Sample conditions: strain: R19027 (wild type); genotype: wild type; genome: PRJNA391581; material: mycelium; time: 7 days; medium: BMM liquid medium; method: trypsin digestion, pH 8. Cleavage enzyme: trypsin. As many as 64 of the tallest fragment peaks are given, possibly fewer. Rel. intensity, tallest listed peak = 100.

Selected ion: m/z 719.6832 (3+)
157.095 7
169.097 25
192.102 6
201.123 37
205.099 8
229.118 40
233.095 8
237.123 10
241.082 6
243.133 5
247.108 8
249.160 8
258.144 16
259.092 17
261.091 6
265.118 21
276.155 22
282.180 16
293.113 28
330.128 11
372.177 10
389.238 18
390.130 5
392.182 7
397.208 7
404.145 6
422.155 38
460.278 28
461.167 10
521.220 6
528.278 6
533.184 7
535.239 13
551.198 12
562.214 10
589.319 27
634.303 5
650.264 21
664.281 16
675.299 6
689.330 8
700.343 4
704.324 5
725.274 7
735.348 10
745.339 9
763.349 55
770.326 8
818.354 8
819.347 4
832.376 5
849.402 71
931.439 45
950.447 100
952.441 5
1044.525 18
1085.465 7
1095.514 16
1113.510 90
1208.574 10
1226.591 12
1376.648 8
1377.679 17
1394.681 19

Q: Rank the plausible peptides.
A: VEYEELPAIYTMEEAIEK
Conf.: secure
Other candidates: none close

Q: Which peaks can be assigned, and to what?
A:
169.097 → PA internal
201.123 → a2
205.099 → TM-CO internal
229.118 → b2
233.095 → TM internal
237.123 → YT-CO internal
241.082 → EE-H2O internal
243.133 → EL internal
247.108 → YT-H2O internal
258.144 → y2-H2O
259.092 → EE internal
261.091 → ME internal
265.118 → YT internal
276.155 → y2
282.180 → LPA internal
293.113 → EY internal
330.128 → EEA internal
372.177 → EEL internal
389.238 → y3
390.130 → MEE internal
392.182 → b3
404.145 → EYE-H2O internal
422.155 → EYE internal
460.278 → y4
461.167 → MEEA internal
521.220 → b4
535.239 → YEEL internal
551.198 → EYEE internal
589.319 → y5
650.264 → b5
689.330 → y12-NH3 2+
700.343 → y6-H2O
745.339 → b6-H2O
763.349 → b6
832.376 → y7-NH3
849.402 → y7
931.439 → b8
950.447 → y8
1044.525 → b9
1113.510 → y9
1208.574 → y10-H2O
1226.591 → y10
1394.681 → y12